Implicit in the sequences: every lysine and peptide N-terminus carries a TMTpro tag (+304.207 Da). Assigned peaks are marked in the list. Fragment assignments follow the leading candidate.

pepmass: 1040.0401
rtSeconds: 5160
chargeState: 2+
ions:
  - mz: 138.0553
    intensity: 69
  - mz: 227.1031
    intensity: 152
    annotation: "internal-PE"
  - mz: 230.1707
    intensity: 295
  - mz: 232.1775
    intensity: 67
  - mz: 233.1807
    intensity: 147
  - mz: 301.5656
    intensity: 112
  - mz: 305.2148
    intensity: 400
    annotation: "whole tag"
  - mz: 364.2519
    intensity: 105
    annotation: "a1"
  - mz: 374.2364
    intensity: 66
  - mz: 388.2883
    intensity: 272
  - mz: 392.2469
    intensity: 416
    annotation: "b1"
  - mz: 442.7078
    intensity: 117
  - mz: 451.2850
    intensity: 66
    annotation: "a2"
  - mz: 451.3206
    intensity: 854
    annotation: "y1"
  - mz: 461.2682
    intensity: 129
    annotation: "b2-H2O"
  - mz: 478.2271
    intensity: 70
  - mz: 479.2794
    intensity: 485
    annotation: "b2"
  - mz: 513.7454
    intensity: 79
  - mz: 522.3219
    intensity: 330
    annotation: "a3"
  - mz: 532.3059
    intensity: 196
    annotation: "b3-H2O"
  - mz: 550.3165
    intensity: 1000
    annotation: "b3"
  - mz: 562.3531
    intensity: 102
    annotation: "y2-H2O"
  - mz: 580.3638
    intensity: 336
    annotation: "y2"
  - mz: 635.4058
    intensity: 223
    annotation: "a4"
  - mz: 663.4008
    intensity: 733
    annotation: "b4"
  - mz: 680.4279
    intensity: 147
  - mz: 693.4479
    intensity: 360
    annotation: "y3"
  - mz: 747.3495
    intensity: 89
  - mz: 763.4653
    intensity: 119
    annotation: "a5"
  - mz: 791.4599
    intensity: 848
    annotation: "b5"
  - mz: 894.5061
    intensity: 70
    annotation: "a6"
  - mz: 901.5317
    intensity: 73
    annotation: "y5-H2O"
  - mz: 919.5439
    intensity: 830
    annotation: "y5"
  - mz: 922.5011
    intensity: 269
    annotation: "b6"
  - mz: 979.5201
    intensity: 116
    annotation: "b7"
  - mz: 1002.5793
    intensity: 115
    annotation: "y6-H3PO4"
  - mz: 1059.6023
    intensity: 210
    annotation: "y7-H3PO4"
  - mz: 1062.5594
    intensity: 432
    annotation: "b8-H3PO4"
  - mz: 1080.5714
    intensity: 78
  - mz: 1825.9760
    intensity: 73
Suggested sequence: SSAIQMGT(+79.97)PELEK
Assignment confidence: 0.99
Competing matches: -
PTMs: phosphorylation on T8
Monoisotopic mass: 2078.0616 Da
Error: +1.9 ppm
Share of listed intensity explained: 84%
Backbone bonds with an ion: 11 of 12
Measured neutral mass: 2078.066 Da
Order not fixed by the main ion series: P9-E10

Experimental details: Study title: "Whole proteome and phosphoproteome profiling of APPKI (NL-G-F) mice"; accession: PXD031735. The sample comes from Mus musculus. Digested with trypsin. Instrument: Q Exactive HF (fragmentation by HCD).